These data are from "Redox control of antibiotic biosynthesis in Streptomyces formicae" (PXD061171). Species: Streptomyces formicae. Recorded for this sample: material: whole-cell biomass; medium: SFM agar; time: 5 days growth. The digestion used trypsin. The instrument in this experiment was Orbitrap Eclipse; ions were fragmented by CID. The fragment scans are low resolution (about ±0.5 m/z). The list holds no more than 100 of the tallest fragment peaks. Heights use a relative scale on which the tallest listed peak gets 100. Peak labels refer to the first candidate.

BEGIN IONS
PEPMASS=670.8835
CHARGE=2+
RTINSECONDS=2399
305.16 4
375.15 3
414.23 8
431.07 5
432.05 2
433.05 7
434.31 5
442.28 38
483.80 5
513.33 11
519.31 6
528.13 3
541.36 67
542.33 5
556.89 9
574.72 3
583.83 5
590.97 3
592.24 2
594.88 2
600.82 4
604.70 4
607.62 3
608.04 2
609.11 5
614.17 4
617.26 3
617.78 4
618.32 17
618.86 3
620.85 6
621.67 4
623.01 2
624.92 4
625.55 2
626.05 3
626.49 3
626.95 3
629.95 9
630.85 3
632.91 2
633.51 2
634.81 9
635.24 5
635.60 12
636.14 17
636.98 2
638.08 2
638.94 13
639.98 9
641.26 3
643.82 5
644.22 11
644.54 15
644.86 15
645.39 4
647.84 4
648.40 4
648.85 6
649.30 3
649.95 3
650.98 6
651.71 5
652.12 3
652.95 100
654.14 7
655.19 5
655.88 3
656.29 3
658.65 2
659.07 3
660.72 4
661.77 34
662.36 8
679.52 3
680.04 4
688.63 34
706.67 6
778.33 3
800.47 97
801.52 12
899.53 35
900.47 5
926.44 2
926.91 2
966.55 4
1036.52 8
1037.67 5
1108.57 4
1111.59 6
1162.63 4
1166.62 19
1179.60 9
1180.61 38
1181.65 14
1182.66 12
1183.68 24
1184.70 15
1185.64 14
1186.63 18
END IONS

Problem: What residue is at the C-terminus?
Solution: Arginine (R).

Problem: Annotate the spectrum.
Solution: 375.15 (y3), 414.23 (a1), 442.28 (b1), 513.33 (a2), 541.36 (b2), 542.33 (b2 13C), 661.77 (precursor-H2O 2+), 800.47 (y8), 801.52 (y8 13C), 899.53 (y9), 900.47 (y9 13C), 966.55 (b7), 1037.67 (b8), 1166.62 (b9)

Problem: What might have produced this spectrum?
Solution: [+304.2071]-HVPGTAVAER (prob. 0.99)

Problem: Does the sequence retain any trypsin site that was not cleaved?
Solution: No site was missed.

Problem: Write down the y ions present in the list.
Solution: y3, y8 and y9.

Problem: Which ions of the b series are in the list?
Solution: b1, b2, b7, b8 and b9.